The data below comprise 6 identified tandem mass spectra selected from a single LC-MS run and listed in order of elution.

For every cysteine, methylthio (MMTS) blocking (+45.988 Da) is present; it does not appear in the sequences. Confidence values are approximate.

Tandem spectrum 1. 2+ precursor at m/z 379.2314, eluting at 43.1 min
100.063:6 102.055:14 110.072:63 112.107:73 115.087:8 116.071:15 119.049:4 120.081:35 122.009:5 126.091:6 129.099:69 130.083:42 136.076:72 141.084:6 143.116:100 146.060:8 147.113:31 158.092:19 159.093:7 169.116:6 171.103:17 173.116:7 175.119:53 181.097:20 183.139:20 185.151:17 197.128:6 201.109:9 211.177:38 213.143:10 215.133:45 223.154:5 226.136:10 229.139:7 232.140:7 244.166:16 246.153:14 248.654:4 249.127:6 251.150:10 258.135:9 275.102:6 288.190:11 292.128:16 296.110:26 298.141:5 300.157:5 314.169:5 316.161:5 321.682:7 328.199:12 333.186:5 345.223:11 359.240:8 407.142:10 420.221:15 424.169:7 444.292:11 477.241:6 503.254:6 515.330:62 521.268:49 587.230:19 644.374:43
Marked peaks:
102.06: immonium E
158.09: y1-NH3
175.12: y1
232.14: y2
314.17: b3
328.20: y3-NH3
345.22: y3
444.29: y4
515.33: y5
644.37: y6
Best candidate: IEAVLGR (prob. 0.95)

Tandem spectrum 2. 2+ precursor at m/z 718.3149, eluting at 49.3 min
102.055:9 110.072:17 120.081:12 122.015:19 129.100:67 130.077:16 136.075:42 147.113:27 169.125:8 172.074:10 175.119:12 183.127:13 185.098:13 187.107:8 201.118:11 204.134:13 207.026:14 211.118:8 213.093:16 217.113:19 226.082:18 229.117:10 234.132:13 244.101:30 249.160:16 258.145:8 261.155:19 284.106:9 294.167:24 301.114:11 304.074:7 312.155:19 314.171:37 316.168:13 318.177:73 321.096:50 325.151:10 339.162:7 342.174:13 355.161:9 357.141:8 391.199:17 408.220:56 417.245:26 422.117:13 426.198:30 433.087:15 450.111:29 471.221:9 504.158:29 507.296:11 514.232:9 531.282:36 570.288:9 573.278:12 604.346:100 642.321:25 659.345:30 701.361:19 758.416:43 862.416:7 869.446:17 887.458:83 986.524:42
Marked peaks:
102.06: immonium E
147.11: y1
172.07: int GGG
187.11: y2-NH3
204.13: y2
207.03: b2
261.16: y3
301.11: int GNE
318.18: y4
342.17: int VQN
417.25: y5
422.12: a4
433.09: b4-NH3
450.11: b4
471.22: int EVQN
642.32: y7-NH3
659.35: y7
758.42: y8
869.45: y9-H2O
887.46: y9
986.52: y10
Best candidate: CGNEVEVQNVGGGK (prob. 0.99)

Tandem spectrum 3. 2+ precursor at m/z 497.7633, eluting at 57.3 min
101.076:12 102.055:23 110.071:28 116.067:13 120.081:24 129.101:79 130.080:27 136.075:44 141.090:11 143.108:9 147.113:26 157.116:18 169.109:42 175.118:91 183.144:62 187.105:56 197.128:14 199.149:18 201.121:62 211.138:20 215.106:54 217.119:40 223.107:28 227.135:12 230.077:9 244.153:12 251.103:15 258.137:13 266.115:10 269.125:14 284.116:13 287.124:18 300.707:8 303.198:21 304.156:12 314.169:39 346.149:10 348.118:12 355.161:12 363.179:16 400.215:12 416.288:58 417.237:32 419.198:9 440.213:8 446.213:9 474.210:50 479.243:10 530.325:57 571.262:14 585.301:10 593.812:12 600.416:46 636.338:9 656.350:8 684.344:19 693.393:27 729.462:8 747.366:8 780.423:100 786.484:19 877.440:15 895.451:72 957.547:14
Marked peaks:
102.06: immonium E
136.08: immonium Y
175.12: y1
187.11: a2
215.11: b2
304.16: y2
400.22: y3-NH3
530.33: y4
693.39: y5
780.42: y6
877.44: y7-H2O
895.45: y7
Best candidate: VDSYIIER (prob. 0.99)

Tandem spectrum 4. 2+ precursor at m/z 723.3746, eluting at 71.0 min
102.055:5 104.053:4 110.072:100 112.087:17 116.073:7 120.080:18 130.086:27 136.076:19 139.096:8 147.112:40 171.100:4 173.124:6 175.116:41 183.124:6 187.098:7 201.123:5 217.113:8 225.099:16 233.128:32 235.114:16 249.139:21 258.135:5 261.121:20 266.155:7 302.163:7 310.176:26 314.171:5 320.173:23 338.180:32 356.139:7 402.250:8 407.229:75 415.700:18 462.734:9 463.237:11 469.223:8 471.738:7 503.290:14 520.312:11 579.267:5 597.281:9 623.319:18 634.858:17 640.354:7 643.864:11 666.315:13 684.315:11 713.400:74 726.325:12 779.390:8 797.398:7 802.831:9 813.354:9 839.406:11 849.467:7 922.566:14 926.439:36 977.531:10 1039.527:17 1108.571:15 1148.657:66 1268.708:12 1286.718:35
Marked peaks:
102.06: immonium E
104.05: immonium M
110.07: immonium H
130.09: y1-NH3
136.08: immonium Y
147.11: y1
201.12: b2
225.10: int SH
233.13: int PY-CO
261.12: int PY
310.18: y2
320.17: b3-H2O
338.18: b3
356.14: int SHM
407.23: y3
469.22: b4
503.29: y4-NH3
520.31: y4
579.27: b5-H2O
597.28: b5
623.32: y10^2
684.32: b6
779.39: b7-H2O
797.40: b7
849.47: y7
926.44: b8
977.53: y8
1039.53: b9
1108.57: y9
Best candidate: ISHMQSIEIPYK (prob. 0.99)

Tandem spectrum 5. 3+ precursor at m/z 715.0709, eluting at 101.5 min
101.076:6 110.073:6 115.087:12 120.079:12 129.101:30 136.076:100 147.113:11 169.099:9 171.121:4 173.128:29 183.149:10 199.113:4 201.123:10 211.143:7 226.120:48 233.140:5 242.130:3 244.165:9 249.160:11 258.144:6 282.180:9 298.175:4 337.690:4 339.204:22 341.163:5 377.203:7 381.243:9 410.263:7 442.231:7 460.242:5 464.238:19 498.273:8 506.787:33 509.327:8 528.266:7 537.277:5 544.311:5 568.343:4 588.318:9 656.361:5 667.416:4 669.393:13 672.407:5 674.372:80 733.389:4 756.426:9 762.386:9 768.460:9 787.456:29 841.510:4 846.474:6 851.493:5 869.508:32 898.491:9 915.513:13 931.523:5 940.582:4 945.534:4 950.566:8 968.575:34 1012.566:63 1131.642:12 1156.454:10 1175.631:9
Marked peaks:
129.10: y1-H2O
136.08: immonium Y
147.11: y1
169.10: int PA
173.13: a2
183.15: int LP-CO
201.12: b2
211.14: int LP
226.12: int PQ
258.14: y2-H2O
282.18: int PAI
298.18: int PIS
337.69: y6^2
339.20: int PQL
377.20: y3
442.23: b5-H2O
460.24: b5
464.24: y4
498.27: y9-NH3^2
506.79: y9^2
528.27: int PISTE
544.31: int PAIVY
588.32: y10^2
656.36: y6-H2O
674.37: y6
756.43: b8
787.46: y7
841.51: a9
851.49: b9-H2O
869.51: b9
898.49: y8-NH3
915.51: y8
940.58: a10
950.57: b10-H2O
968.58: b10
1012.57: y9
1131.64: b11
1175.63: y10
Best candidate: SLTGTKPAIVYPQLPISTEK (prob. 0.99)

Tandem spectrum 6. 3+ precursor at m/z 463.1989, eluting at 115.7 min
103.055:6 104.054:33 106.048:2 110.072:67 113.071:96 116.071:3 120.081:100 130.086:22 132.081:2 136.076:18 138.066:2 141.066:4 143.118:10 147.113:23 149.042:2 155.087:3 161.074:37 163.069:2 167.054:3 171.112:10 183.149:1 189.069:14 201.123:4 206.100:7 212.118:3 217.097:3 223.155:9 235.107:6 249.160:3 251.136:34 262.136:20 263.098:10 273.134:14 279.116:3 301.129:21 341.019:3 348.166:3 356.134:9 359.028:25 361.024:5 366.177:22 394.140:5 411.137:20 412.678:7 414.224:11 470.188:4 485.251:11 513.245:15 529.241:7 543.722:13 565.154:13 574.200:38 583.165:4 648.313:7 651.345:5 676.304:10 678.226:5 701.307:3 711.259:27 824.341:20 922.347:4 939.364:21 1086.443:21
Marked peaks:
104.05: immonium M
110.07: immonium H
120.08: immonium F
130.09: y1-NH3
136.08: immonium Y
143.12: a2
147.11: y1
161.07: int GM-CO
171.11: b2
189.07: int GM
262.14: y2
273.13: int HY-CO
279.12: int MF
301.13: int HY
356.13: y5^2
366.18: int DLH
394.14: int MFD
411.14: y3
412.68: y6^2
470.19: y7^2
513.25: int FDLH
529.24: int DLHY
543.72: y8^2
565.15: int HYCD
574.20: y4
711.26: y5
824.34: y6
922.35: y7-NH3
939.36: y7
1086.44: y8
Best candidate: LGMFDLHYCDK (prob. 0.99)

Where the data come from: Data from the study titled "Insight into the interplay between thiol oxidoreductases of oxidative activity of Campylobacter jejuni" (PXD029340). Sample: Campylobacter jejuni subsp. jejuni 81116. The sample: strain: 81116; genome: CP000814; material: cells; extract: periplasmic proteins (osmotic shock, TCA precipitation); medium: BHI with 5% fetal bovine serum; time: 16-18 h; setting: microaerobic, 37 °C. Protease for the digest: trypsin. The peptides were measured on Q Exactive.